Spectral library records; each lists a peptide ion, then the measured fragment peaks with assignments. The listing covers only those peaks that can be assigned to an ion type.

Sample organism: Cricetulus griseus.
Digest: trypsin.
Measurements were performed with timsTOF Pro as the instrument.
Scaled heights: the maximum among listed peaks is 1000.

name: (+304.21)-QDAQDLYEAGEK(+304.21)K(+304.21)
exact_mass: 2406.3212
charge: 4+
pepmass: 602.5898
moz: [136.077, 405.281, 433.274, 451.323, 531.277, 548.303, 591.342, 619.338, 773.456, 845.407, 862.420, 975.512, 1069.687, 1140.711, 1269.762]
intensity: [1000, 38, 181, 68, 41, 433, 76, 227, 39, 99, 443, 89, 131, 137, 43]
ann: ["immonium Y", "a1", "b1", "y1", "b2-NH3", "b2", "a3", "b3", "y8^2", "b5-NH3", "b5", "b6", "y4", "y5", "y6"]
Match probability: 99%